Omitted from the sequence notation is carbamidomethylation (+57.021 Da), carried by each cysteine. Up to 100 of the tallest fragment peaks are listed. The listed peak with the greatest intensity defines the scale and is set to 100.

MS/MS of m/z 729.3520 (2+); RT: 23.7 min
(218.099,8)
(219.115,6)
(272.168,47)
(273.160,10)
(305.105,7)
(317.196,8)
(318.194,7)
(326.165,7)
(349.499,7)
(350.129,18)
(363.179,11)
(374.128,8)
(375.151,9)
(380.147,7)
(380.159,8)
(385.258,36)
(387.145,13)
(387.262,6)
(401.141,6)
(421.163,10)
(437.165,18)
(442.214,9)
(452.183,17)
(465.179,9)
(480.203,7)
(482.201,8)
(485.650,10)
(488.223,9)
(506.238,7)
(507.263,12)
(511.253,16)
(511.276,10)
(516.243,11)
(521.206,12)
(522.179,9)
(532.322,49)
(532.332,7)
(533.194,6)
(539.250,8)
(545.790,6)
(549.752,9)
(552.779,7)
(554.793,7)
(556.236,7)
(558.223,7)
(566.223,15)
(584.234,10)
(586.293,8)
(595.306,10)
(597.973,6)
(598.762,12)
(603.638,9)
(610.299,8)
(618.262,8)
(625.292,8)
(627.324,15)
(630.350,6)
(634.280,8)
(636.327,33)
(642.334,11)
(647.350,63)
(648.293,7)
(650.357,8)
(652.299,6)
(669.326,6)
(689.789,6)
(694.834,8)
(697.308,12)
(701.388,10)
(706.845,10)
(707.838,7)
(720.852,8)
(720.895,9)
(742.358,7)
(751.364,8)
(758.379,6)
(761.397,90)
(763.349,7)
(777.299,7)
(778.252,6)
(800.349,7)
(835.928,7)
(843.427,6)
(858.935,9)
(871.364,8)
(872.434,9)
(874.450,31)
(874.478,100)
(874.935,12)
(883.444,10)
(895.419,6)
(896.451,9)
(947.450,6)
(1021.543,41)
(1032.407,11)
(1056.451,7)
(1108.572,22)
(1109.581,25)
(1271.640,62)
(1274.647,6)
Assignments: y2 = 272.168; y3 = 385.258; y4 = 532.322; y5 = 647.350; y6 = 761.397; y7 = 874.478; y8 = 1021.543; y8(2+) = 511.276; y9 = 1108.572; y9(2+) = 554.793; y10 = 1271.640; y10(2+) = 636.327; b3 = 350.129; b4 = 437.165; b5 = 584.234; b6 = 697.308; y9-H2O(2+) = 545.790; y10-H2O(2+) = 627.324; b5-H2O = 566.223; a5 = 556.236; a6 = 669.326; p-NH3(2+) = 720.852; internal EYS = 380.147; internal YSFL = 511.253; y9 M+1 = 1109.581
Suggested sequence: GEYSFLNDFIPR
Reliability: 0.99
Formula: C68H96N16O20 | Calculated monoisotopic mass: 1456.6987 Da | Precursor mass error: -6.3 ppm | Intensity explained: 53% | Bond coverage: 9 of 11 | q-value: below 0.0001 | From protein: Vacuolar import and degradation protein 22 (VID22, Q05934) | Measured neutral mass: 1456.689 Da

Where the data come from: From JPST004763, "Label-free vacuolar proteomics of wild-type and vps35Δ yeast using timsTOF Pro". The sample was prepared from Saccharomyces cerevisiae. The sample: strain: BY4741; material: isolated vacuoles; genotype: vps35 deletion; time: stationary phase. Proteolysis: trypsin. Run on timsTOF Pro.